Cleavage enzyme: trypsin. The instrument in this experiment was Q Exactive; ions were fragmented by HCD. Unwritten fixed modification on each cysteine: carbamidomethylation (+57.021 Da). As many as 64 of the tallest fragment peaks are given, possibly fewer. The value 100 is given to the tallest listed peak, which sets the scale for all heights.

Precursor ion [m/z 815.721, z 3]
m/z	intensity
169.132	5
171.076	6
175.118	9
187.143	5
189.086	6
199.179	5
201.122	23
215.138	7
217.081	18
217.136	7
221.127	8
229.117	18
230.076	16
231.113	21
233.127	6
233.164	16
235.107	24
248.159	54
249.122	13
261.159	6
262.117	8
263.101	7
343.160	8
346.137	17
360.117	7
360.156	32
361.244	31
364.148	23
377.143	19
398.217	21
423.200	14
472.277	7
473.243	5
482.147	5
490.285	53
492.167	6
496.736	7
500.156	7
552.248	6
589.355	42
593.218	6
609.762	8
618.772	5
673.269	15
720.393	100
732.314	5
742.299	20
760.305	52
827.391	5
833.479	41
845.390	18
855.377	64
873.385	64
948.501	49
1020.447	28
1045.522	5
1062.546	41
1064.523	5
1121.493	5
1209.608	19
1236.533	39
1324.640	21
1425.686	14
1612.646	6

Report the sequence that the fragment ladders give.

The precursor is at m/z 815.721, its charge is 3+, and its neutral mass is 2444.141 Da.

y series, read from the C-terminus, starting from water plus a proton (19.018):
y2 248.159: +229.141 = a gap consistent with K + T
y3 361.244: +113.085 = L/I
y4 490.285: +129.041 = E
y5 589.355: +99.070 = V
y6 720.393: +131.038 = M
y7 833.479: +113.086 = L/I
y8 948.501: +115.022 = D
y9 1062.546: +114.045 = N
y10 1209.608: +147.062 = F
y11 1324.640: +115.032 = D
y12 1425.686: +101.046 = T
MH+ minus the last y ion: 1019.46 = a gap of unknown composition

b ladder as read from the N-terminus, with a proton (1.007) as the base:
b2 261.159: +260.152 = a gap consistent with F + L/I
b3 398.217: +137.058 = H
b5 673.269: +275.052 = a gap consistent with C(+57.02) + D
b6 760.305: +87.036 = S
b7 873.385: +113.080 = L/I
b8 1020.447: +147.062 = F
b9 1121.493: +101.046 = T
b10 1236.533: +115.040 = D

Sequence with mass gaps: [260.152 Da]H[275.052 Da]SLFTDFNDLMVEL[229.141 Da]. L stands for leucine or isoleucine, which have the same mass.

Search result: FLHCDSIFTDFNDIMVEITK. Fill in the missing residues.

260.152: FL, 260.152 by calculation
275.052: C[Carbamidomethyl]D, 275.058 by calculation
229.141: TK, 229.143 by calculation
Its calculated mass is 2444.139 Da, and the precursor gives 2444.141.

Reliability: 99%
Ion assignments: IT-CO internal (187.143), TD-CO internal (189.086), SI internal (201.122), IT internal (215.138), TD internal (217.081), FT-CO internal (221.127), DI internal (229.117), ND internal (230.076), MV internal (231.113), a2 (233.164), DF-CO internal (235.107), y2 (248.159), FT internal (249.122), b2 (261.159), FN internal (262.117), DF internal (263.101), NDI internal (343.160), FTD-H2O internal (346.137), DIM internal (360.156), y3 (361.244), FTD internal (364.148), DFN internal (377.143), b3 (398.217), y4-H2O (472.277), IMVE internal (473.243), y4 (490.285), DFND internal (492.167), HCDS internal (500.156), b9-H2O^2 (552.248), y5 (589.355), b10-H2O^2 (609.762), b10^2 (618.772), b5 (673.269), y6 (720.393), a6 (732.314), b6-H2O (742.299), b6 (760.305), y7 (833.479), a7 (845.390), b7-H2O (855.377), b7 (873.385), y8 (948.501), b8 (1020.447), y9-NH3 (1045.522), y9 (1062.546), b9 (1121.493), y10 (1209.608), b10 (1236.533), y11 (1324.640), y12 (1425.686), b13 (1612.646)